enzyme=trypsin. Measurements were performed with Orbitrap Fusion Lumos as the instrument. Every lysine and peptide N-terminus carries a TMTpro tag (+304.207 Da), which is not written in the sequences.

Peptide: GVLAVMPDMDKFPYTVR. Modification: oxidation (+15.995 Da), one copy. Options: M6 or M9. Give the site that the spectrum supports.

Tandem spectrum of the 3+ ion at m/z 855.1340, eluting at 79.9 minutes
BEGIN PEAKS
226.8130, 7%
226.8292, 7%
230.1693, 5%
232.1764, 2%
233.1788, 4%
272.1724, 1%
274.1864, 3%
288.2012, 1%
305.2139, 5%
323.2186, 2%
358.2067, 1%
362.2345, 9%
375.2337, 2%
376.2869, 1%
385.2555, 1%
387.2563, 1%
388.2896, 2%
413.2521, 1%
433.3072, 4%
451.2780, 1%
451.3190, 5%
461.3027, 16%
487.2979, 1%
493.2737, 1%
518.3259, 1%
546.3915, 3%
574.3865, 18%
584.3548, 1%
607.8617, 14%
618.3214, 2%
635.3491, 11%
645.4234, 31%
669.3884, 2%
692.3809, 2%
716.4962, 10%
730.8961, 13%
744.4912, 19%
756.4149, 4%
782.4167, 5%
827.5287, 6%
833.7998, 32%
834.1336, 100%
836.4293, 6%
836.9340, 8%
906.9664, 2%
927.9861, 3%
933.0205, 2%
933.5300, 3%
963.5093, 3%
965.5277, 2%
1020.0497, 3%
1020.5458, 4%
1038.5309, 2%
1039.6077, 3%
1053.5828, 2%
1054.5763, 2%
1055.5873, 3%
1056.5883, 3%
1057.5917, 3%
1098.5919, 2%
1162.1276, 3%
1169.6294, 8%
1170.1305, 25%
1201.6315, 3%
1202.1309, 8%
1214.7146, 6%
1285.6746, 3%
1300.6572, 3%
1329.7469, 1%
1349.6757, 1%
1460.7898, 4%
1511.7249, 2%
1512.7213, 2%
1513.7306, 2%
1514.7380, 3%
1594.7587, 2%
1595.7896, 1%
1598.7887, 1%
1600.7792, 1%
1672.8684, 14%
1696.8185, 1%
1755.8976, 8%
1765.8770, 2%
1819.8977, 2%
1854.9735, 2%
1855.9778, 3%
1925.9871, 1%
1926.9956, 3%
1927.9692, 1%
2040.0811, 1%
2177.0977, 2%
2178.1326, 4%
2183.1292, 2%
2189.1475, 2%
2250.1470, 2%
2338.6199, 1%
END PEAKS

On the basis of y9 2+ at 730.8961, y11 2+ at 836.9340 and y11 at 1672.8684, the site that fits is M6, not M9. The site is M6: GVLAVM[+15.9949]PDMDKFPYTVR.

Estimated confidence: 99%
Fragment annotation: y2 274.1864; intact tag 305.2139; y3-NH3 358.2067; b1 362.2345; y3 375.2337; a2 433.3072; b2 461.3027; a3 546.3915; b3 574.3865; y7 2+ 607.8617; y5-NH3 618.3214; y5 635.3491; b4 645.4234; a5 716.4962; y9 2+ 730.8961; b5 744.4912; y6 782.4167; b6-CH4SO 827.5287; parent-CH4SO 3+ 833.7998; y11 2+ 836.9340; b8-CH4SO 1039.6077; y7 1214.7146; b10-CH4SO 1285.6746; y8 1329.7469; b10 1349.6757; y9 1460.7898; y11 1672.8684; y12-CH4SO 1755.8976; y12 1819.8977; y13-CH4SO 1854.9735; y13-CH4SO isotope 1855.9778; b14 2189.1475